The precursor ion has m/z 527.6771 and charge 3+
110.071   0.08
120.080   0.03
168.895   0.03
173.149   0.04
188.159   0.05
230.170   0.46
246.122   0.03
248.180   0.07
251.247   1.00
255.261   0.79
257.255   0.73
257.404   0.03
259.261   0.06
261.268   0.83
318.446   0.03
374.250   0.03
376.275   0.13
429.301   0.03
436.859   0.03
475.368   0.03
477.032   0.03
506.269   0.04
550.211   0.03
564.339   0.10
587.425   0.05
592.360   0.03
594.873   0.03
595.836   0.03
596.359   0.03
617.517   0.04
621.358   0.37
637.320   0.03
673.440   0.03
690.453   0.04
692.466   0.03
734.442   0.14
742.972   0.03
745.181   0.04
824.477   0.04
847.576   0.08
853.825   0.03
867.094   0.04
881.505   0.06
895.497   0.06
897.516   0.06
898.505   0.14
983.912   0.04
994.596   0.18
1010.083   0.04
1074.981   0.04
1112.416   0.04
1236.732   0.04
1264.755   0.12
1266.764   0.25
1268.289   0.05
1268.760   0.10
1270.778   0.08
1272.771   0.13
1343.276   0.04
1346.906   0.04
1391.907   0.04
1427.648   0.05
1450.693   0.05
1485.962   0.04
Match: [+229.1629]-K[+229.1629]LFIGGMK[+229.1629]
How sure: near certain, 99%
Mods: a TMT 6/10/11-plex tag on the N-terminus, a TMT 6/10/11-plex tag on K1 and a TMT 6/10/11-plex tag on K8; Mass error: +0.1 ppm; Explained intensity: 22%; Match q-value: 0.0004; Source protein: Heterogeneous nuclear ribonucleoprotein A1/A3 (MGAL_10B024018, A0A8B6D100); Taxon: Mytilus galloprovincialis; Measured neutral mass: 1580.009 Da
What each peak is: immonium F (120.080), whole tag (230.170), y1 (376.275), y3 (564.339), b1 (587.425), b7-NH3++ (594.873), y4 (621.358), y5 (734.442), b3 (847.576), y6 (881.505), y7 (994.596)

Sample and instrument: Taxonomy: Mytilus galloprovincialis. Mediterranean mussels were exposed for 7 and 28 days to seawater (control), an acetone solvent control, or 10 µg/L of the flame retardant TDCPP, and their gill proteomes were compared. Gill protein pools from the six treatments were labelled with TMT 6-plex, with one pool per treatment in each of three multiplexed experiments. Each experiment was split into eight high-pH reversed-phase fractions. Sample conditions: run type: fraction series; material: gills; mixed conditions: control, solvent control (acetone) and TDCPP 10 µg/L at 7 and 28 days; extract: high pH reversed-phase peptide fraction; fraction: fraction 8. Digestion of the proteins employed trypsin. MS used: LTQ Orbitrap Elite.